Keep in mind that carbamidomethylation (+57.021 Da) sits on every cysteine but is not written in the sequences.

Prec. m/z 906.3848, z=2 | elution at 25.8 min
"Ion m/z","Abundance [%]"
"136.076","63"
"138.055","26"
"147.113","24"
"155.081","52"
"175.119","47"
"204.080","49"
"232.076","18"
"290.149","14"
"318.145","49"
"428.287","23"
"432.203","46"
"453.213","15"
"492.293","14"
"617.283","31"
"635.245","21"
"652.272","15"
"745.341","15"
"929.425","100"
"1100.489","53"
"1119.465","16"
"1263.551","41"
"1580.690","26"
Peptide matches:
1. CAPGYYGNPSQGQPCR, near certain
Theoretical neutral mass: 1810.7515 Da; Precursor error: +1.9 ppm; Intensity explained: 80%; Source protein: Basement membrane-specific heparan sulfate proteoglycan core protein (HSPG2, F7DMY7); Protein's organism: Equus caballus; Observed mass: 1810.755 Da; Residues the ladder does not order: C1-A2, P3-Y5, G7-N8, P9-S10, G12-Q13, P14-C15
Marked peaks:
* 136.076 = imm. Y
* 155.081 = internal PG
* 175.119 = y1
* 204.080 = a2
* 232.076 = b2
* 318.145 = internal PGY
* 432.203 = y3
* 617.283 = y5
* 652.272 = internal PGYYGN
* 745.341 = y6
* 929.425 = y8
* 1100.489 = y10
* 1263.551 = y11
* 1580.690 = y14

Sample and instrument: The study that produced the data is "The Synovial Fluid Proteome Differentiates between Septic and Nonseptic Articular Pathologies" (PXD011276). Material from Equus caballus was analysed. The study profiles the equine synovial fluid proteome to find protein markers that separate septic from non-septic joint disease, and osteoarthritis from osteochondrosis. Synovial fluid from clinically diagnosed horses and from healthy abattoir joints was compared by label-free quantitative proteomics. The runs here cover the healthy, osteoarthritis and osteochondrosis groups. The sample: material: synovial fluid; health: osteoarthritis; extract: ProteoMiner low-abundance protein enrichment, on-bead tryptic digest. enzyme=trypsin. Instrument of acquisition: Q Exactive.